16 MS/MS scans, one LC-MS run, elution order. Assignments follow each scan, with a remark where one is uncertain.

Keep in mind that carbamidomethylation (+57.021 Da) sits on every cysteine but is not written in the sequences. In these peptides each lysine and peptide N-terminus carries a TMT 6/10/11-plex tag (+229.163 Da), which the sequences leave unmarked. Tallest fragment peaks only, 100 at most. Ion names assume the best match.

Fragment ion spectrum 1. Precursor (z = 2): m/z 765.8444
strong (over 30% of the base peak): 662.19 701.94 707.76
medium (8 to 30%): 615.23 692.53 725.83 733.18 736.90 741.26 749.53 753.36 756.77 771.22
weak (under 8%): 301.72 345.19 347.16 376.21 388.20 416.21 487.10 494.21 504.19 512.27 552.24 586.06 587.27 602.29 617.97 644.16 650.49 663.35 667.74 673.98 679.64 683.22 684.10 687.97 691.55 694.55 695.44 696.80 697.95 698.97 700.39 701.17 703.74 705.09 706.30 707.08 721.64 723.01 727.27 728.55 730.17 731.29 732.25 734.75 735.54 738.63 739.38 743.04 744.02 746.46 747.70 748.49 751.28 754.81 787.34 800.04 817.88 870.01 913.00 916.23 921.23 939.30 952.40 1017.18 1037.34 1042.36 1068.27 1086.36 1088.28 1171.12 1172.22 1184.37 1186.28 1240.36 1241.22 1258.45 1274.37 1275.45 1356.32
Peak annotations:
* 345.19 = b1
* 347.16 = y3
* 416.21 = b2
* 487.10 = b3
* 494.21 = y4
* 615.23 = b4
* 662.19 = y6
* 663.35 = y6+i
* 684.10 = b5-H2O
* 701.94 = b5
* 756.77 = prec-H2O^2
* 771.22 = b6-H3PO4
* 1088.28 = y11-H3PO4
* 1184.37 = b9
* 1186.28 = y11
* 1258.45 = b11-H3PO4
* 1356.32 = b11
Best candidate: DAAQSS[+79.9663]PAFGDR, 60%; or DAAQS[+79.9663]SPAFGDR, 35%
These differ only in where the modification sits.
Organism: Mus musculus

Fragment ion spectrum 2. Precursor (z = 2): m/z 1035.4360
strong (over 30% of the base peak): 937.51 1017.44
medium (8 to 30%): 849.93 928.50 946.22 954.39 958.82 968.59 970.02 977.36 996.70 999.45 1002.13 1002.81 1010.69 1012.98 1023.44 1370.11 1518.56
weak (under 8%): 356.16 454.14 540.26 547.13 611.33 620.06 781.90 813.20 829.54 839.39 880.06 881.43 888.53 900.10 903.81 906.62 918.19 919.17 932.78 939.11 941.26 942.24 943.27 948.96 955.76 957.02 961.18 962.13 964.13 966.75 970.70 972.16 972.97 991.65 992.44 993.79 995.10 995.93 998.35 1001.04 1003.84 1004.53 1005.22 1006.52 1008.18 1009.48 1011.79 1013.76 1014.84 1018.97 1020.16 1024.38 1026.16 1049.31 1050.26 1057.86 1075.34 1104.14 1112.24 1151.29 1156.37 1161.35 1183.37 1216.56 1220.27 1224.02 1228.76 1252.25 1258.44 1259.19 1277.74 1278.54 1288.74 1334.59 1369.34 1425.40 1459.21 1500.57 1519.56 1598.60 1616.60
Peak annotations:
* 356.16 = b2-H3PO4
* 454.14 = b2
* 540.26 = b4-H3PO4
* 547.13 = y5
* 620.06 = b4-H2O
* 919.17 = b7
* 1002.13 = b8-H2O
* 1020.16 = b8
* 1220.27 = b10
* 1334.59 = y14-H3PO4
* 1425.40 = b13-H3PO4
* 1518.56 = y16-H3PO4
* 1598.60 = y16-H2O
* 1616.60 = y16
Best candidate: GS[+79.9663]PSGGS[+79.9663]TAETSDTASIR, 50%; or GS[+79.9663]PSGGST[+79.9663]AETSDTASIR, 15%; or GS[+79.9663]PS[+79.9663]GGSTAETSDTASIR, 10%; or GS[+79.9663]PSGGSTAETS[+79.9663]DTASIR, 10%
These differ only in where the modification sits.
Organism: Mus musculus

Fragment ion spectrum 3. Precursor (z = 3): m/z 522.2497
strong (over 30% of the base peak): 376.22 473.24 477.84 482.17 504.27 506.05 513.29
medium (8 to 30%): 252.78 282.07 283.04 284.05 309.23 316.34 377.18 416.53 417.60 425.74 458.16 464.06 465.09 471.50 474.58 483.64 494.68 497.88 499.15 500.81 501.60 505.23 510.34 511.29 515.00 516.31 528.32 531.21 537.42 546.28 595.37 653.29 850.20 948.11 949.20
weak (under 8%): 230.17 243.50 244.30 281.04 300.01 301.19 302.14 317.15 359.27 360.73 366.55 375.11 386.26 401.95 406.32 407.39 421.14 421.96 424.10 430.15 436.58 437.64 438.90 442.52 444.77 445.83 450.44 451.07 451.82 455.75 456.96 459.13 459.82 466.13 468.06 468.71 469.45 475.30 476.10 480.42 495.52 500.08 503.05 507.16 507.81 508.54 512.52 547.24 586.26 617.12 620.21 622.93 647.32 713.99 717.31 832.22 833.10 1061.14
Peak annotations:
* 252.78 = y2^2
* 309.23 = y3^2
* 376.22 = y1
* 377.18 = y1+i
* 386.26 = b2-H3PO4
* 425.74 = b6-H3PO4^2
* 473.24 = b3-H3PO4
* 474.58 = b6^2
* 482.17 = b7-H3PO4^2
* 497.88 = y6^2
* 504.27 = y2
* 505.23 = y2+i
* 516.31 = prec-H2O^3
* 531.21 = b7^2
* 546.28 = b8-H3PO4^2
* 595.37 = b8^2
* 833.10 = b5
* 948.11 = b6
* 949.20 = b6+i
Best candidate: SS[+79.9663]SDM[+15.9949]DLQK, 60%; or SSS[+79.9663]DM[+15.9949]DLQK, 25%; or S[+79.9663]SSDM[+15.9949]DLQK, 10%
These differ only in where the modification sits.
Organism: Mus musculus

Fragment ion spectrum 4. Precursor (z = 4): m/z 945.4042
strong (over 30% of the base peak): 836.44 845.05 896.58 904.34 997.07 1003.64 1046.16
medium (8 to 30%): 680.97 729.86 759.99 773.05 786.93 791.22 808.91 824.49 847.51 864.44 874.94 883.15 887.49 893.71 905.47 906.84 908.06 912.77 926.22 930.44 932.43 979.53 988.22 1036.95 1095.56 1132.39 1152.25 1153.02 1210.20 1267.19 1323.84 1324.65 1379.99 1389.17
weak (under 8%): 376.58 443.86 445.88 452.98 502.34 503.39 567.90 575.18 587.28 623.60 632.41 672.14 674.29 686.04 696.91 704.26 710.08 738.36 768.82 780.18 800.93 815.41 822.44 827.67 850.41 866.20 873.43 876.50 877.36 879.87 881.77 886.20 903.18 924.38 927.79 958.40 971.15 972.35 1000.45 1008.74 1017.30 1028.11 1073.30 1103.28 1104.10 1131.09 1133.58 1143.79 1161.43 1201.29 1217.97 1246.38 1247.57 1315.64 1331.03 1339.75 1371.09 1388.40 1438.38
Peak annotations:
* 575.18 = b3
* 587.28 = y3-H2O
* 680.97 = b10^2
* 704.26 = b4
* 759.99 = y11-H3PO4^2
* 791.22 = b5
* 808.91 = y11^2
* 824.49 = y12-H3PO4^2
* 845.05 = y19^3 or b13^2
* 874.94 = y13-H3PO4^2
* 883.15 = y20^3
* 904.34 = b6
* 905.47 = b6+i
* 926.22 = y21^3
* 979.53 = y14-H2O^2
* 997.07 = y23^3 or y15-H3PO4^2
* 1003.64 = b7
* 1036.95 = y15-H2O^2
* 1046.16 = y15^2
* 1095.56 = y16^2
* 1132.39 = b8
* 1133.58 = b8+i
* 1152.25 = y17^2
* 1210.20 = y18^2
* 1217.97 = y19-H3PO4^2
* 1267.19 = y19^2
* 1323.84 = y20^2
Best candidate: TEDESLVENNDNVDETEGS[+79.9663]EEEDRENDK, 98%
Organism: Mus musculus

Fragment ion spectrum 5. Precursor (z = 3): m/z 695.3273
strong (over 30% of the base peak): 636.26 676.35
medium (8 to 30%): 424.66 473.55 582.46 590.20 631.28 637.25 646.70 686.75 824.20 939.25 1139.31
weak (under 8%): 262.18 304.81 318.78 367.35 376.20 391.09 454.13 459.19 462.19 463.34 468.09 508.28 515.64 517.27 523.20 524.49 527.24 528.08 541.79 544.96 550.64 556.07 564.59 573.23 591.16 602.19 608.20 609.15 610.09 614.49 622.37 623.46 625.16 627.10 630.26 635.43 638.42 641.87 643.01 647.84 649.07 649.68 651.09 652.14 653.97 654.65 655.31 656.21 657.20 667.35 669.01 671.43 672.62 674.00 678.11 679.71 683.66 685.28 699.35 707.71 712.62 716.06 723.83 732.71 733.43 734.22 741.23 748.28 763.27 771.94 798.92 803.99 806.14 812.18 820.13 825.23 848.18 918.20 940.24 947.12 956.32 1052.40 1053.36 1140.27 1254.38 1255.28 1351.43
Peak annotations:
* 318.78 = b4-H3PO4^2
* 391.09 = y3
* 424.66 = b6-H3PO4^2
* 454.13 = b2
* 462.19 = y4
* 463.34 = y4+i
* 473.55 = b6^2
* 523.20 = b3-H3PO4
* 524.49 = b8-H3PO4^2
* 590.20 = y5
* 591.16 = y5+i
* 631.28 = b9^2
* 636.26 = b4-H3PO4
* 637.25 = b4-H3PO4+i
* 824.20 = y7
* 825.23 = y7+i
* 939.25 = y8
* 940.24 = y8+i
* 1052.40 = y9
* 1053.36 = y9+i
* 1139.31 = y10
* 1140.27 = y10+i
Best candidate: SHS[+79.9663]LPNSLDYAQASER, 50%; or S[+79.9663]HSLPNSLDYAQASER, 45%
These differ only in where the modification sits.
Organism: Mus musculus

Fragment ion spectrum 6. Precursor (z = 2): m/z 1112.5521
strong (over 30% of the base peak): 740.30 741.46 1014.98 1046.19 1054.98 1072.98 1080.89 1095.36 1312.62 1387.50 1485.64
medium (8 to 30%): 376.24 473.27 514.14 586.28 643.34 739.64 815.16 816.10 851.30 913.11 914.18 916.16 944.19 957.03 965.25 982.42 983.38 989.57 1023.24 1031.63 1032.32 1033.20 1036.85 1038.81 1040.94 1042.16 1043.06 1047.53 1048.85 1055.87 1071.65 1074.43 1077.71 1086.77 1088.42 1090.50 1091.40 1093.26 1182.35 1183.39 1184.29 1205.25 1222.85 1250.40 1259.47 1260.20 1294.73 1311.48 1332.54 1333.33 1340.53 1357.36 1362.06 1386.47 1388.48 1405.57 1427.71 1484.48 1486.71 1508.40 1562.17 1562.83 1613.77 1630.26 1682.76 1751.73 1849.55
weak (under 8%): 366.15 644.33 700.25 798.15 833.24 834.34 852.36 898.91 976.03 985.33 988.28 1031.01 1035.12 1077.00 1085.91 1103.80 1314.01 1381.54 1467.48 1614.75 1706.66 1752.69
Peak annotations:
* 376.24 = y1
* 514.14 = b3-H3PO4
* 586.28 = y3
* 643.34 = y4
* 700.25 = b5-H3PO4
* 740.30 = y5
* 798.15 = b5
* 815.16 = b6-H3PO4
* 851.30 = y6-NH3
* 852.36 = y6-NH3+i
* 913.11 = b6
* 944.19 = b7-H3PO4
* 982.42 = y7
* 1095.36 = y8
* 1182.35 = y9
* 1183.39 = y9+i
* 1311.48 = y10
* 1386.47 = b11-H3PO4
* 1467.48 = b11-NH3
* 1484.48 = b11
Best candidate: SQS[+79.9663]GEDESLNQPGPIK, 65%; or S[+79.9663]QSGEDESLNQPGPIK, 35%
These differ only in where the modification sits.
Organism: Mus musculus

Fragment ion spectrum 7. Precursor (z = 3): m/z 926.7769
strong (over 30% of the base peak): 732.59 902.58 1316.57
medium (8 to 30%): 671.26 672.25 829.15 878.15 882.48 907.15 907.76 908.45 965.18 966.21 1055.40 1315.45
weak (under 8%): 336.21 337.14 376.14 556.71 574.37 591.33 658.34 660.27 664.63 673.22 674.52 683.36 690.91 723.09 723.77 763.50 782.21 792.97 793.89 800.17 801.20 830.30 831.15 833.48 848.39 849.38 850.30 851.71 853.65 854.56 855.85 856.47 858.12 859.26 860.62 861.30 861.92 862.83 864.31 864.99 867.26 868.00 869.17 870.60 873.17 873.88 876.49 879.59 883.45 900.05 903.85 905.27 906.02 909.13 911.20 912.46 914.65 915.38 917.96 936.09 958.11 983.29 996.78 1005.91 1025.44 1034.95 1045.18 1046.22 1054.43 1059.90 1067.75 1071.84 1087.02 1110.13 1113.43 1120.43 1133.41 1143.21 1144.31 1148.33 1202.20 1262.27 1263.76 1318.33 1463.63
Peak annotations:
* 376.14 = y1
* 671.26 = y4
* 672.25 = y4+i
* 732.59 = y11^2
* 850.30 = b6
* 867.26 = b7-H3PO4
* 882.48 = b15^2
* 907.76 = y15^2
* 965.18 = b7 or y16^2
* 1315.45 = b11
* 1463.63 = y11
Best candidate: SS[+79.9663]PPATDPGPVPSS[+79.9663]PSQEPPTK, 65%; or SS[+79.9663]PPATDPGPVPSSPS[+79.9663]QEPPTK, 10%; or S[+79.9663]SPPATDPGPVPSS[+79.9663]PSQEPPTK, 10%
These differ only in where the modification sits.
Organism: Mus musculus

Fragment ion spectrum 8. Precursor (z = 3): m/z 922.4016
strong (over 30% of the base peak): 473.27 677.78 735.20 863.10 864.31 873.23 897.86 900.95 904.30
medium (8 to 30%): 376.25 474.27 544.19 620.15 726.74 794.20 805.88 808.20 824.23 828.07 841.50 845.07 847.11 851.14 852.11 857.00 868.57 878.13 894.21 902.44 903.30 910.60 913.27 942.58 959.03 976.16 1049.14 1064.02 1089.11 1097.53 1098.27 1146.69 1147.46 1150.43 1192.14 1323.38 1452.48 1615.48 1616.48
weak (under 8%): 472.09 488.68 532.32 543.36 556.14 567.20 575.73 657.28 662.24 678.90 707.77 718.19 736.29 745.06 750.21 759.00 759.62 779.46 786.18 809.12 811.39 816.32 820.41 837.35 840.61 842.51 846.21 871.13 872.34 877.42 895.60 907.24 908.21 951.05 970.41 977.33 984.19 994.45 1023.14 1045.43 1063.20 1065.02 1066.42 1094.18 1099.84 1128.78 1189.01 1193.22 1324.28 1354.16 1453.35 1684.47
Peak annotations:
* 376.25 = y1
* 473.27 = y2
* 474.27 = y2+i
* 567.20 = b3
* 575.73 = y8^2
* 620.15 = y3
* 657.28 = y9^2
* 662.24 = b9^2
* 677.78 = b10-H3PO4^2
* 726.74 = b10^2
* 735.20 = y4
* 736.29 = y4+i
* 750.21 = b5-H3PO4
* 808.20 = b11^2
* 863.10 = y5
* 976.16 = b6
* 977.33 = b6+i
* 1063.20 = b7
* 1098.27 = b17-H3PO4^2
* 1099.84 = y16^2
* 1146.69 = b18-H3PO4^2 or b17^2
* 1150.43 = y8
* 1192.14 = b8
* 1193.22 = b8+i
* 1323.38 = b9
* 1324.28 = b9+i
* 1452.48 = b10
* 1453.35 = b10+i
* 1615.48 = b11
* 1616.48 = b11+i
Best candidate: S[+79.9663]VAS[+79.9663]NQSEMEYSSLQDM[+15.9949]PK, 40%; or S[+79.9663]VASNQS[+79.9663]EMEYSSLQDM[+15.9949]PK, 35%; or SVAS[+79.9663]NQS[+79.9663]EMEYSSLQDM[+15.9949]PK, 20%
These differ only in where the modification sits.
Organism: Mus musculus

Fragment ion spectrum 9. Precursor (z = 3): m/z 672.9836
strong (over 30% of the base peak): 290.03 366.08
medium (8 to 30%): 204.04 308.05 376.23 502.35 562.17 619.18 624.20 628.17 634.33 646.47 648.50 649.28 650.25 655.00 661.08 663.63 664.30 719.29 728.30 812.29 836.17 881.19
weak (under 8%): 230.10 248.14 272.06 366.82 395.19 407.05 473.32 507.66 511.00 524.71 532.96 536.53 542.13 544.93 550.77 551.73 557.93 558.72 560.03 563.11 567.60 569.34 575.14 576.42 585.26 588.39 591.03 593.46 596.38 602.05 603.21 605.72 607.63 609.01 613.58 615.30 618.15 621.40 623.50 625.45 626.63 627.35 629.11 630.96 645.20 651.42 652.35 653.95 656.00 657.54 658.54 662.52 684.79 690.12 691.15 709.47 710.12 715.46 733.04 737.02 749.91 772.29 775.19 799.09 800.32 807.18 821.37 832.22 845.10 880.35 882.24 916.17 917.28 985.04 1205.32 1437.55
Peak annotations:
* 376.23 = y1
* 502.35 = b7^2
* 507.66 = y6^2
* 562.17 = y2
* 649.28 = y3
* 719.29 = b11-H2O^2 or y10^2
* 728.30 = b11^2
* 772.29 = b12-H3PO4^2
* 812.29 = y4
* 836.17 = b6
* 1205.32 = b9
Best candidate: YSTSPAS[+79.9663]SDYSWK, 60%; or YSTS[+79.9663]PASSDYSWK, 15%; or YS[+79.9663]TSPASSDYSWK, 10%; or YSTSPASS[+79.9663]DYSWK, 5%
These differ only in where the modification sits.
Organism: Mus musculus

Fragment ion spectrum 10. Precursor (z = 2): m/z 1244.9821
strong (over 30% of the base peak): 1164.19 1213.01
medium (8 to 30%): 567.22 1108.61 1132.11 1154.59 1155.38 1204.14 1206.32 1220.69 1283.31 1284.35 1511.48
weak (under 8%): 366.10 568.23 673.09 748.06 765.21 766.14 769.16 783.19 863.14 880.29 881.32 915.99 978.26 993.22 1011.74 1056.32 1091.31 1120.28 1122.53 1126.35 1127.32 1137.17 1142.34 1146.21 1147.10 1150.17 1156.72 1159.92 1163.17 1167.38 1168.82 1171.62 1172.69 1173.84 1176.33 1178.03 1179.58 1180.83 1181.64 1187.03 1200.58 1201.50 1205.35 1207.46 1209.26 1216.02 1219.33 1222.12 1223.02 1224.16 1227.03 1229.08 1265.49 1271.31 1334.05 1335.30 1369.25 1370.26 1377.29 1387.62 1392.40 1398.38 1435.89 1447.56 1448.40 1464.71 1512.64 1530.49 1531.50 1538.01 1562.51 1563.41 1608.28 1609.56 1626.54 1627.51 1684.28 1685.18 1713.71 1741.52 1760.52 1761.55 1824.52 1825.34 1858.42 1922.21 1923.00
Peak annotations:
* 567.22 = y5
* 568.23 = y5+i
* 765.21 = b5-H3PO4
* 766.14 = b5-H3PO4+i
* 863.14 = b5
* 880.29 = b6-H3PO4
* 881.32 = b6-H3PO4+i
* 978.26 = b6
* 1091.31 = b7
* 1120.28 = y10
* 1206.32 = b8
* 1207.46 = b8+i
* 1265.49 = y11-H2O
* 1283.31 = y11
* 1284.35 = y11+i
* 1398.38 = y12
* 1511.48 = y13
* 1512.64 = y13+i
* 1609.56 = y14-NH3
* 1626.54 = y14
* 1627.51 = y14+i
* 1824.52 = b14-H3PO4
* 1825.34 = b14-H3PO4+i
Best candidate: S[+79.9663]MGYDDLDYGM[+15.9949]M[+15.9949]SDYGTAR, 99%

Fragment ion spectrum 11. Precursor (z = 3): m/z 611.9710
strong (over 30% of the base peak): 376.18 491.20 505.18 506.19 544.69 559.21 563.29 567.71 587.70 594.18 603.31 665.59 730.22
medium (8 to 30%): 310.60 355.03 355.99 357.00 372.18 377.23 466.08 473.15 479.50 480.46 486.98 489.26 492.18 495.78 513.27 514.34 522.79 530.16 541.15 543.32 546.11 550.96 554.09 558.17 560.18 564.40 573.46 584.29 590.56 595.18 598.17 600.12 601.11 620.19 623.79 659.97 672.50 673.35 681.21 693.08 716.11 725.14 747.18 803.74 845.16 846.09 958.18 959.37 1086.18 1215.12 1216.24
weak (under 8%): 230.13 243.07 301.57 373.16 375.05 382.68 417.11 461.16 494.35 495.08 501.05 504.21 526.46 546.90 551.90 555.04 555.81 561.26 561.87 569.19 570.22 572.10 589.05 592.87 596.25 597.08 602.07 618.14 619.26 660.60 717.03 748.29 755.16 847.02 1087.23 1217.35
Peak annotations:
* 376.18 = y1
* 377.23 = y1+i
* 479.50 = b6^2
* 505.18 = y2
* 544.69 = b7^2
* 665.59 = b9^2
* 716.11 = b4
* 730.22 = b10^2
* 747.18 = y4 or b5-H3PO4
* 845.16 = b5
* 846.09 = b5+i
* 958.18 = b6
* 1216.24 = b8
* 1217.35 = b8+i
Best candidate: SM[+15.9949]T[+79.9663]AELEELEK, 70%; or S[+79.9663]M[+15.9949]TAELEELEK, 30%
These differ only in where the modification sits.

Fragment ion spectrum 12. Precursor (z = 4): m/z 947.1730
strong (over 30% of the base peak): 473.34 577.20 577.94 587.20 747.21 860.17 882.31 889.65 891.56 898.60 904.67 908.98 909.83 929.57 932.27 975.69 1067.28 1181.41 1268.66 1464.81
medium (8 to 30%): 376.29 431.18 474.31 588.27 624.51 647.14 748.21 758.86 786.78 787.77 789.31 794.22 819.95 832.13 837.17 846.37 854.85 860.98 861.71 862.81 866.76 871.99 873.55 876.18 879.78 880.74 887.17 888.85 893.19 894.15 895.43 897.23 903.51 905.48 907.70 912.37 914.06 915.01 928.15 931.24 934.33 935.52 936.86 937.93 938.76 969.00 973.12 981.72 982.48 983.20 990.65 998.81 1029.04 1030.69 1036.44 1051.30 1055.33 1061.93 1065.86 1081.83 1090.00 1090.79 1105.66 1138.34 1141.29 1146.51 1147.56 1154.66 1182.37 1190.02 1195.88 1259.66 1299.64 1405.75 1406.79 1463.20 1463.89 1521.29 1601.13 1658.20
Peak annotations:
* 376.29 = y1
* 473.34 = y2 or b2
* 577.20 = y8^2
* 587.20 = y3
* 588.27 = y3+i
* 747.21 = y4
* 748.21 = y4+i
* 794.22 = b5
* 860.17 = y5
* 860.98 = y5+i
* 903.51 = y14^2
* 937.93 = y15-H3PO4^2
* 990.65 = b16^2 or b17-H3PO4^2
* 1090.00 = b18^2
* 1146.51 = b19^2
* 1147.56 = y18^2
* 1190.02 = b20^2
Best candidate: RSSM[+15.9949]SSCGSSGYFSSS[+79.9663]PTLSSS[+79.9663]PPVLCNPK, 25%; or RSSM[+15.9949]SSCGSSGYFSS[+79.9663]SPTLSSS[+79.9663]PPVLCNPK, 5%; or RSSM[+15.9949]SSCGSSGYFSSS[+79.9663]PTLSS[+79.9663]SPPVLCNPK, 5%; or RSSM[+15.9949]SSCGSSGY[+79.9663]FSSSPTLSSS[+79.9663]PPVLCNPK, 5%
These differ only in where the modification sits.

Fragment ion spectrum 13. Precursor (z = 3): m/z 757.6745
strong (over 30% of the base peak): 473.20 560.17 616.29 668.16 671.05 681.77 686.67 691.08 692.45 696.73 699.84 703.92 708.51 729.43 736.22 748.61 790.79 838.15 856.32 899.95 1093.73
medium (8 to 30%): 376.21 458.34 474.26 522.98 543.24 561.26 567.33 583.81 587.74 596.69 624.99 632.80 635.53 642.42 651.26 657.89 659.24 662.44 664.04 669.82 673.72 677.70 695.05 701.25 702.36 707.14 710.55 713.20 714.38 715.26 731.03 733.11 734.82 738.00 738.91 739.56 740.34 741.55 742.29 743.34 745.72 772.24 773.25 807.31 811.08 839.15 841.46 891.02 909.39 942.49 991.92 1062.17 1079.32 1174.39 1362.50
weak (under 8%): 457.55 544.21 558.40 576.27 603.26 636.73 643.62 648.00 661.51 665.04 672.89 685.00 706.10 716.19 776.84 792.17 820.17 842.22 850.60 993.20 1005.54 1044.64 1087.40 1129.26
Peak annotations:
* 376.21 = y3
* 473.20 = y4
* 474.26 = y4+i
* 543.24 = y5-NH3
* 560.17 = y5
* 561.26 = y5+i
* 576.27 = b9-H3PO4^2
* 616.29 = b9-H2O^2
* 632.80 = b10-H3PO4^2
* 668.16 = b11-H3PO4^2
* 672.89 = b10-H2O^2
* 681.77 = b10^2
* 691.08 = y6
* 708.51 = b11-H2O^2
* 713.20 = b5-H3PO4
* 714.38 = b5-H3PO4+i
* 731.03 = y13^2
* 740.34 = b4
* 790.79 = b12^2
* 807.31 = b13-H3PO4^2
* 811.08 = b5
* 820.17 = y7-H2O
* 838.15 = y7
* 839.15 = y7+i
* 856.32 = b13^2
* 891.02 = b14-H2O^2
* 899.95 = b14^2
* 909.39 = y8
* 991.92 = b16^2
* 1079.32 = y10
* 1174.39 = b8-H2O
* 1362.50 = b10
Best candidate: SQS[+79.9663]QAS[+79.9663]LTGLAFMSPSNR, 50%; or S[+79.9663]QSQAS[+79.9663]LTGLAFMSPSNR, 30%; or SQS[+79.9663]QASLT[+79.9663]GLAFMSPSNR, 5%; or S[+79.9663]QSQASLT[+79.9663]GLAFMSPSNR, 5%
These differ only in where the modification sits.
Organism: Mus musculus

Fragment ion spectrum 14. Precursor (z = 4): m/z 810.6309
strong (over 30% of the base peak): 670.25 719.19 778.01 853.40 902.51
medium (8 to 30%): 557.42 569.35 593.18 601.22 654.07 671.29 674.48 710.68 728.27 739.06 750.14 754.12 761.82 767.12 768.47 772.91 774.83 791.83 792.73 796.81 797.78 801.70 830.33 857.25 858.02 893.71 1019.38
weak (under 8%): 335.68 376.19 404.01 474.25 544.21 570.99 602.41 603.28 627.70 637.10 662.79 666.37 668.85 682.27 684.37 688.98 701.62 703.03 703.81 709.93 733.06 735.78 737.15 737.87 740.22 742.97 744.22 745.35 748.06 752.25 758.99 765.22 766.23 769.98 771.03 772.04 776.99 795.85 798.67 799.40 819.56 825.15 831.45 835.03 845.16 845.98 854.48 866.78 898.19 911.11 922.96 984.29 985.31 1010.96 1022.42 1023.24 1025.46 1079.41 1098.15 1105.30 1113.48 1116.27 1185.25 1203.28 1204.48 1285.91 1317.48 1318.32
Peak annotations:
* 474.25 = y4
* 670.25 = y6
* 671.29 = y6+i
* 719.19 = y13^2
* 853.40 = b13-H3PO4^2
* 902.51 = b13^2
* 1019.38 = y18^2
* 1025.46 = y9
Best candidate: CYDS[+79.9663]PPSSPEM[+15.9949]NIPSLNNQLPVDAIR, 70%; or CYDSPPSS[+79.9663]PEM[+15.9949]NIPSLNNQLPVDAIR, 15%
These differ only in where the modification sits.
Organism: Mus musculus

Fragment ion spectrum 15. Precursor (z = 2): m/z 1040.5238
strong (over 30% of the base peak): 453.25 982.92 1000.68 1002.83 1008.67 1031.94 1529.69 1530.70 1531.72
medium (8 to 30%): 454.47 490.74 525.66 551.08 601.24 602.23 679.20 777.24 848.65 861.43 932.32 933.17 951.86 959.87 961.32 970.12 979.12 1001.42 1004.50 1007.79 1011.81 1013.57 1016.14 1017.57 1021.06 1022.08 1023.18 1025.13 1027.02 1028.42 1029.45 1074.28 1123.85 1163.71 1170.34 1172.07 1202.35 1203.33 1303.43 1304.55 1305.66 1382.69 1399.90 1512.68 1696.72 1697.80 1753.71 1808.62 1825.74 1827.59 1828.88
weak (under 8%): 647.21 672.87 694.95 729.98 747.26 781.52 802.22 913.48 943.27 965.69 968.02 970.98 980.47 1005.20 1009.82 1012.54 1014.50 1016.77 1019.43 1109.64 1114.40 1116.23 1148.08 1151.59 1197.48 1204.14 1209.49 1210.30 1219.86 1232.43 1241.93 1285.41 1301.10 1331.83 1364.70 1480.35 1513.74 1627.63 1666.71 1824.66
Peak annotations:
* 453.25 = b3-H3PO4
* 551.08 = b3
* 601.24 = y5
* 679.20 = b5-H3PO4
* 777.24 = b5
* 848.65 = y17-H3PO4^2 or y16^2
* 932.32 = y8
* 1031.94 = prec-H2O^2
* 1512.68 = y15-NH3
* 1513.74 = y15-NH3+i
* 1529.69 = y15
* 1696.72 = y16
* 1697.80 = y16+i
Best candidate: GPS[+79.9663]PETGAAAMAESIIIR, 98%
Organism: Mus musculus

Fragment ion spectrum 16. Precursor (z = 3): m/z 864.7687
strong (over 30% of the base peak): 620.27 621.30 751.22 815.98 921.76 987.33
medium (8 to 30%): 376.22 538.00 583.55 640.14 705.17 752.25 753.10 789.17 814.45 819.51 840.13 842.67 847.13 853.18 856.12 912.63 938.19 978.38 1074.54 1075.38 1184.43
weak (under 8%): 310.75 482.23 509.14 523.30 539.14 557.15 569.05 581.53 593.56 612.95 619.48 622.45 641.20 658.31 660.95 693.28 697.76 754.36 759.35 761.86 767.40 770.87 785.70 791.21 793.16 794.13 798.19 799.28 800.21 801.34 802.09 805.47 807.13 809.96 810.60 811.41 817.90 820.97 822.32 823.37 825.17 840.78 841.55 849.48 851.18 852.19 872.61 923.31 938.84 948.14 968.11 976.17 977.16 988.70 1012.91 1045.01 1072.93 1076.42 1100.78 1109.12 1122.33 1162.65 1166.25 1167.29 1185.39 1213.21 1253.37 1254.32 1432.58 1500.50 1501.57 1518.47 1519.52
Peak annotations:
* 376.22 = y1
* 523.30 = y2
* 538.00 = y7^2
* 569.05 = b3
* 583.55 = b10-H2O^2
* 620.27 = y3
* 621.30 = y3+i
* 640.14 = b4
* 705.17 = y10^2
* 751.22 = y4
* 752.25 = y4+i
* 753.10 = b5
* 815.98 = b15-H3PO4^2
* 822.32 = b6-H2O
* 840.13 = b6 or y13-NH3^2
* 921.76 = b16^2
* 938.19 = b17-H3PO4^2
* 978.38 = b17-H2O^2 or b17-NH3^2
* 987.33 = b17^2
* 1074.54 = y7
* 1184.43 = b10
* 1185.39 = b10+i
* 1518.47 = b13
Best candidate: ST[+79.9663]AALSGDTASCSPIIMPFK, 65%; or S[+79.9663]TAALSGDTASCSPIIMPFK, 30%
These differ only in where the modification sits.
Organism: Mus musculus

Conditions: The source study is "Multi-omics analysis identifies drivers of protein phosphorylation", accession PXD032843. The analysed material came from Mus musculus. Experimental condition: strain: Collaborative Cross strains (mixed in multiplex); material: liver; treatment: fasted 6 hours; extract: Fe-NTA phosphopeptide enrichment; multiplexed samples: male and female mice of 58 Collaborative Cross strains plus pooled reference. The proteins underwent trypsin digestion. The data were collected using CID fragmentation. Fragment masses are of low resolution, good to about 0.5 m/z.